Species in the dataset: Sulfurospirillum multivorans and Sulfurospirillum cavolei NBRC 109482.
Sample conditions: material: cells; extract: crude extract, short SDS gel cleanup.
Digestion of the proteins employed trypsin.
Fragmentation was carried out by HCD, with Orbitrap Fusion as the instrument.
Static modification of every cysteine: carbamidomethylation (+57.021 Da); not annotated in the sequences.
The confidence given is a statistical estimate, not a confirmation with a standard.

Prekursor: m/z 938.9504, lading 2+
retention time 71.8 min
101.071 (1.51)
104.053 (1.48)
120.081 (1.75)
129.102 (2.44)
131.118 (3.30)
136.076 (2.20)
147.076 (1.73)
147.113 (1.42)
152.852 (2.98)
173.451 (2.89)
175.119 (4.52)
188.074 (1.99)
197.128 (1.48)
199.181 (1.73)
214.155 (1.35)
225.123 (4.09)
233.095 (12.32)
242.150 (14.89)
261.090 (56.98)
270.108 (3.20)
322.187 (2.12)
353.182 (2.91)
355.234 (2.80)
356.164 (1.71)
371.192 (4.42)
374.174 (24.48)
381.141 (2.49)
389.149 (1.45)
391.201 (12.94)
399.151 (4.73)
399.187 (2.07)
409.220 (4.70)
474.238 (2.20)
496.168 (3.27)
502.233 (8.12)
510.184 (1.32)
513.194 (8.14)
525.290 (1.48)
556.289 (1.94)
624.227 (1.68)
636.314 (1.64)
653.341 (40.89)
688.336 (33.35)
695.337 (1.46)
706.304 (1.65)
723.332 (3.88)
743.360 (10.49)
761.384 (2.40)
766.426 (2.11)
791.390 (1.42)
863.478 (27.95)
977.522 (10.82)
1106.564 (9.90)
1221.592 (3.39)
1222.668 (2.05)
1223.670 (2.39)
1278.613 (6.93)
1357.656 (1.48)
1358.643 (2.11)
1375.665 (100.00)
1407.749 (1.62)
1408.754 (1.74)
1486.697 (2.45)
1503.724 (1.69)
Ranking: {"MELQPGDENPLPFSFR": 0.99}
Share of listed intensity explained: 85%; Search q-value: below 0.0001; Protein match: tRNA uridine 5-carboxymethylaminomethyl modification enzyme MnmG (mnmG, A0AA86E0B6); Position in protein: 211-226
Fragment matches: 175.119 = y1 | 322.187 = y2 | 409.220 = y3 | 556.289 = y4 | 653.341 = y5 | 766.426 = y6 | 863.478 = y7 | 977.522 = y8 | 1106.564 = y9 | 1221.592 = y10 | 1278.613 = y11 | 1375.665 = y12 | 688.336 = y12^2 | 1503.724 = y13 | 261.090 = b2 | 374.174 = b3 | 502.233 = b4 | 636.314 = y5-NH3 | 1357.656 = y12-H2O | 1358.643 = y12-NH3 | 1486.697 = y13-NH3 | 743.360 = y13-H2O^2 | 356.164 = b3-H2O | 233.095 = a2 | 474.238 = a4 | 214.155 = int LQ-CO | 242.150 = int LQ | 270.108 = int PGD | 353.182 = int ELQ-H2O | 371.192 = int ELQ | 399.151 = int PGDE | 513.194 = int PGDEN | 101.071 = immonium Q | 104.053 = immonium M | 120.081 = immonium F